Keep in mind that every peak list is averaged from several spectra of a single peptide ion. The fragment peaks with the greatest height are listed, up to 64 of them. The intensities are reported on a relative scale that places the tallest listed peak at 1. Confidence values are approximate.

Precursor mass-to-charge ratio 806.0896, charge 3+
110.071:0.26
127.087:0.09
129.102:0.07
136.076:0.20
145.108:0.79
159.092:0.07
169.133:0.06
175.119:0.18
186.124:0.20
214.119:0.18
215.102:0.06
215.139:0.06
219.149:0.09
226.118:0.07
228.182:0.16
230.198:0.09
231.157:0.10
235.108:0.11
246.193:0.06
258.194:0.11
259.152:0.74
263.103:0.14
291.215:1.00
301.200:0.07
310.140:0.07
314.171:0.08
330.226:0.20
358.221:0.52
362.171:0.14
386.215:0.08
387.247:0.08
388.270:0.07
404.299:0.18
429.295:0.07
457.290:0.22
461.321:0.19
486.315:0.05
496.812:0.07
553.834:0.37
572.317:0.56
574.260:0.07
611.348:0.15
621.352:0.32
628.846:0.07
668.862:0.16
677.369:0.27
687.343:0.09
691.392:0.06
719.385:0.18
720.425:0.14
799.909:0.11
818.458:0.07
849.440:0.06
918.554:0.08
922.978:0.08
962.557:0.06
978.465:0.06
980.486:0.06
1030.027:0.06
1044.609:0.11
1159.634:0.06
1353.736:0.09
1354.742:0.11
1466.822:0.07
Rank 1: (itraq4)-NVVDFVFDDDNK(itraq4)VC(cam)GIK(itraq4) (prob. 99%)
PTMs: an iTRAQ 4-plex tag on the N-terminus, an iTRAQ 4-plex tag on K12, carbamidomethylation on C14 and an iTRAQ 4-plex tag on K17
Chemical formula: C99[13C]9H170N25[15N]3O32S
Theoretical neutral mass: 2415.2470 Da
Matched intensity: 67%
Cleavages seen: 15 of 16
Order taken from the database: F7-D8
Matched peaks:
145.108	cleaved tag
215.102	VD internal
235.108	DF-CO internal
259.152	b1
263.103	DF internal
291.215	y1
314.171	VVD internal
330.226	a2
358.221	b2
362.171	VDF internal
387.247	NK(itraq4) internal
404.299	y2
429.295	a3
457.290	b3
461.321	y3
486.315	NK(itraq4)V internal
496.812	y6++
553.834	y7++
572.317	b4
611.348	y8++
621.352	y4
668.862	y9++
691.392	a5
719.385	b5
720.425	y5
799.909	y11++
818.458	b6
849.440	y12++
922.978	y13++
980.486	y14++
1030.027	y15++

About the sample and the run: Source organism: Plasmodium falciparum. The fragments were produced by HCD.